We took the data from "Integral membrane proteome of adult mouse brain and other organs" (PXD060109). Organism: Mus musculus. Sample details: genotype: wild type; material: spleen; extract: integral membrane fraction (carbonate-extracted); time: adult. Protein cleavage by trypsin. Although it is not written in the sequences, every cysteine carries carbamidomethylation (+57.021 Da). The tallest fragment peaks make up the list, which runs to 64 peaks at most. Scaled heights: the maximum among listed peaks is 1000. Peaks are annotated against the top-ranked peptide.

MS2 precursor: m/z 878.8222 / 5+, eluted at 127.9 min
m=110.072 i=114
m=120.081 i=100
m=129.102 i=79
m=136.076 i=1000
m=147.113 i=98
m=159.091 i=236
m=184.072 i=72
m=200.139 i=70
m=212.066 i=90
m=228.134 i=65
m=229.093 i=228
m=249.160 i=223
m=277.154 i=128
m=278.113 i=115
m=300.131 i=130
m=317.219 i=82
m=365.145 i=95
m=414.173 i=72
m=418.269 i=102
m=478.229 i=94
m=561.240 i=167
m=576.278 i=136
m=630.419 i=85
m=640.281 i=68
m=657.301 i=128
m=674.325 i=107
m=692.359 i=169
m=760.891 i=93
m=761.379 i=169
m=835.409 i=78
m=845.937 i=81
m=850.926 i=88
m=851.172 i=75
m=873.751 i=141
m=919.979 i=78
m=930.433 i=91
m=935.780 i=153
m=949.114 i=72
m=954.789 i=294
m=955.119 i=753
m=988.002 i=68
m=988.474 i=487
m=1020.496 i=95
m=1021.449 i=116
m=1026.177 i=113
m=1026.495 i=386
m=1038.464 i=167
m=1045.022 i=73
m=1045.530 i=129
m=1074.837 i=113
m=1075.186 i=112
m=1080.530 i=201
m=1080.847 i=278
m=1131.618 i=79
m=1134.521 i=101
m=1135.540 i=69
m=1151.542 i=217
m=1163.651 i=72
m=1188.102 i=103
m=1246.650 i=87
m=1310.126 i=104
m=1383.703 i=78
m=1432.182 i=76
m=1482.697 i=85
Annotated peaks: {"110.072": "H immonium", "120.081": "F immonium", "129.102": "y1-18", "136.076": "Y immonium", "147.113": "y1", "159.091": "W immonium", "200.139": "int NI-28", "212.066": "b2-17", "228.134": "int NI", "229.093": "b2", "249.160": "int IY-28", "277.154": "int IY", "278.113": "int YN", "300.131": "b3", "317.219": "y3", "365.145": "int SYN", "414.173": "b4", "418.269": "y4", "478.229": "int LSYN", "561.240": "b5", "630.419": "y6", "657.301": "b6-17", "674.325": "b6", "692.359": "y12^2+", "760.891": "y13^2+", "835.409": "y22^3+", "845.937": "y15^2+", "873.751": "y23^3+", "935.780": "y24^3+", "954.789": "y25^3+", "955.119": "y25^3+ isotope", "988.002": "y17^2+", "988.474": "y26^3+", "1021.449": "b9-17", "1026.177": "y27^3+", "1038.464": "b9", "1045.022": "y18^2+", "1045.530": "y18^2+ isotope", "1080.530": "y19^2+", "1131.618": "y10", "1134.521": "b10-17", "1151.542": "b10", "1188.102": "y21^2+", "1246.650": "y11", "1310.126": "y23^2+", "1383.703": "y12"}
ID: NNANFLSYNIYLTGWDESQANHFAVHHDEEKDVITGLK, almost certain
Elemental formula: C196H285N53O63 | Calculated mass: 4389.0727 Da | Intensity explained: 78% | Bond coverage: 26 of 37 | Source protein: NADPH oxidase 2 (Cybb, Q61093) | Residues: 469-506 | Measured neutral mass: 4389.075 Da